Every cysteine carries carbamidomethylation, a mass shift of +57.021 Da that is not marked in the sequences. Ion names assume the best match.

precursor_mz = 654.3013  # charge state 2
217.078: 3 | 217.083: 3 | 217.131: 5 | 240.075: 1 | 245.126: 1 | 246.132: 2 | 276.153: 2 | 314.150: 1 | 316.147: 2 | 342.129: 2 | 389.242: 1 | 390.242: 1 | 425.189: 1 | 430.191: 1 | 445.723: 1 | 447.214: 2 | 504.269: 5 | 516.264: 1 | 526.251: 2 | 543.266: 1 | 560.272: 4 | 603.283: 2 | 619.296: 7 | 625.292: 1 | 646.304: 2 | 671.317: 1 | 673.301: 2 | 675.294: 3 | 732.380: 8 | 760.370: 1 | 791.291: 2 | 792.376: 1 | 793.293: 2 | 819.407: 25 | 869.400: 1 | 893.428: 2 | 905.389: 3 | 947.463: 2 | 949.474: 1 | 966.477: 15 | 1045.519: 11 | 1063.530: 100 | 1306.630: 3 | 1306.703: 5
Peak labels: y2 = 276.15, y3 = 389.24, y4 = 504.27, y5 = 619.30, y6 = 732.38, y7 = 819.41, y8 = 966.48, y9 = 1063.53, b3 = 342.13, y9-H2O = 1045.52, b6-H2O = 671.32, a2 = 217.08, internal PF = 245.13, internal PFSLD = 560.27, internal PFSLDD = 675.29
Top candidate: DEPFSLDDLEK
Posterior probability: 99%
Modified residues: none | Elemental formula: C57H86N12O23 | Precursor error: -3.7 ppm | Explained intensity: 77% | Backbone bonds with an ion: 8 of 10 | Protein: Threonine--tRNA ligase (thrS, B8GZS7) | Protein positions: 114-124

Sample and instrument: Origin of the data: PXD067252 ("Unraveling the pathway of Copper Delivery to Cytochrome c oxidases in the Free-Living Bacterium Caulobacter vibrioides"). The biological source of the sample is Caulobacter vibrioides NA1000. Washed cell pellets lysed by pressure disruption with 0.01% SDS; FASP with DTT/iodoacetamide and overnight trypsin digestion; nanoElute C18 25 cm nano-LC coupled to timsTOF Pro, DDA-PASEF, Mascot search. Conditions of this sample: strain: NA1000; material: whole cells. For digestion, trypsin was used. Which instrument? timsTOF Pro.